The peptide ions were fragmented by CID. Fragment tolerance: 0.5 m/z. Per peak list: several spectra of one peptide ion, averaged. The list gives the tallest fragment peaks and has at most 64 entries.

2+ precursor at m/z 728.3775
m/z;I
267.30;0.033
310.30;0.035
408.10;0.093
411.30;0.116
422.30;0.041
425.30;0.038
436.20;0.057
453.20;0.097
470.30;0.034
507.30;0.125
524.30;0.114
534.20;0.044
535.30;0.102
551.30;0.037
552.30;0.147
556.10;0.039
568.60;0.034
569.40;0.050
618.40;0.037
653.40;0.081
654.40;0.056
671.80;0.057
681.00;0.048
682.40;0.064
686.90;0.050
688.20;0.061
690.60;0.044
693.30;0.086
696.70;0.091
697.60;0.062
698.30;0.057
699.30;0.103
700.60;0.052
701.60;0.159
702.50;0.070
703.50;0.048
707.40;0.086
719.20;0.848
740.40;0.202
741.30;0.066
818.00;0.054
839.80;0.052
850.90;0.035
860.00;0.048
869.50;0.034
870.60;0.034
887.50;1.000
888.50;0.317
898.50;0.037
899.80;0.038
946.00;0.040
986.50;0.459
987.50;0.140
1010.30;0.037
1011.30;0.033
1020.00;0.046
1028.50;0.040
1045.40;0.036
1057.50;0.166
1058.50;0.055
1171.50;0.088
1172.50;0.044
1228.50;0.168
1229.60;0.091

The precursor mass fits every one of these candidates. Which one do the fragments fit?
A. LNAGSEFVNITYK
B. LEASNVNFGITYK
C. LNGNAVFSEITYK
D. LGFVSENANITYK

Option: C; peptide: LNGNAVFSEITYK. Matching b and y ions: 9 for A, 5 for B, 14 for C and 7 for D.

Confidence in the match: very strong
Fragment ions: 310.30 y2 | 411.30 y3 | 524.30 y4 | 653.40 y5 | 740.40 y6 | 887.50 y7 | 986.50 y8 | 1057.50 y9 | 1171.50 y10 | 1228.50 y11 | 671.80 y12++ | 470.30 b5 | 569.40 b6 | 1045.40 b10 | 507.30 y4-NH3 | 869.50 y7-H2O | 267.30 b3-H2O | 453.20 b5-NH3 | 551.30 b6-H2O | 552.30 b6-NH3 | 698.30 b7-H2O | 699.30 b7-NH3 | 1028.50 b10-NH3 | 719.20 precursor-H2O++ | 741.30 y6 isotope | 888.50 y7 isotope | 987.50 y8 isotope | 1058.50 y9 isotope | 1172.50 y10 isotope | 1229.60 y11 isotope